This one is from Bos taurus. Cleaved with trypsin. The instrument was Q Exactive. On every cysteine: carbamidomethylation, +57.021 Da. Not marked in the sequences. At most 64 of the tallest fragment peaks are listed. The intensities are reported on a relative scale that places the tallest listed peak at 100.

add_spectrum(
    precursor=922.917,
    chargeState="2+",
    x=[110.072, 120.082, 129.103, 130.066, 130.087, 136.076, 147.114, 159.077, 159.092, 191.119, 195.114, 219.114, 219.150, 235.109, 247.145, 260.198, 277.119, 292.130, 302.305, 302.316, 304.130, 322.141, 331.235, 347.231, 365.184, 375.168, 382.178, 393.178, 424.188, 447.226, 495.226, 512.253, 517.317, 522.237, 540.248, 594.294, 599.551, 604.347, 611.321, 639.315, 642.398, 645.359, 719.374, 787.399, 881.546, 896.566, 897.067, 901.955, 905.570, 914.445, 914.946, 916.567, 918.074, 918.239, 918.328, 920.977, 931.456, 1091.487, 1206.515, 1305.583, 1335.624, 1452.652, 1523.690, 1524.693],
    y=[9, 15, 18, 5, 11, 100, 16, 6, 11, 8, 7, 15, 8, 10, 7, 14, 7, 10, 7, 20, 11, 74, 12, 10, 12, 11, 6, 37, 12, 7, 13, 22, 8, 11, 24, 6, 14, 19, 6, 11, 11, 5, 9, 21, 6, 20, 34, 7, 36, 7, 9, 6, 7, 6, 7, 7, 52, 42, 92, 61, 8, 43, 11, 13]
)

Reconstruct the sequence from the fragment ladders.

The 2+ precursor at m/z 922.917 corresponds to a neutral mass of 1843.819 Da.

y ladder from the C-terminus, baseline water + proton = 19.018:
y1 147.114: +128.096 = K
y2 260.198: +113.084 = L/I
y3 331.235: +71.037 = A
y4 517.317: +186.082 = W
y5 604.347: +87.030 = S
y6 719.374: +115.027 = D
y8 931.456: +212.082 = a gap (could be D + P, in either order)
y9 1091.487: +160.031 = C(+57.02)
y10 1206.515: +115.028 = D
y11 1305.583: +99.068 = V
y12 1452.652: +147.069 = F
y13 1523.690: +71.038 = A
The whole peptide (MH+) lies 321.14 above the last y ion, matching a gap, left open

b ladder from the N-terminus, baseline proton = 1.007:
b2 159.077: +158.070 = a gap (could be A + S, or G + T, in either order)
b3 322.141: +163.064 = Y
b4 393.178: +71.037 = A
b5 540.248: +147.070 = F
b6 639.315: +99.067 = V

Result: [gap 158.070]YAFVDC[gap 212.082]DSWALK, incomplete where a mass is shown. Leu and Ile weigh the same, so both are written L.

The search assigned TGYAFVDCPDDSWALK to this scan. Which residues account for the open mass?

158.070: TG, 158.069 by calculation
212.082: PD, 212.080 by calculation
The peptide's calculated mass is 1843.809 Da.

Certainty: confident, 99%
Peak labels:
Imm-F: 120.08
y_1-H2O: 129.10
y_1-NH3: 130.09
Imm-Y: 136.08
y_1: 147.11
b_2: 159.08
Imm-W: 159.09
int. AF-CO: 191.12
int. AF: 219.11
int. FV-CO: 219.15
int. YA: 235.11
int. FV: 247.15
y_2: 260.20
int. GYA: 292.13
b_3-H2O: 304.13
b_3: 322.14
y_3: 331.24
a_4: 365.18
b_4-H2O: 375.17
int. YAF: 382.18
b_4: 393.18
a_5: 512.25
y_4: 517.32
b_5-H2O: 522.24
b_5: 540.25
y_5: 604.35
a_6: 611.32
b_6: 639.32
y_6: 719.37
y_8: 931.46
y_9: 1091.49
y_10: 1206.52
y_11: 1305.58
y_12: 1452.65
y_13: 1523.69
y_13 iso1: 1524.69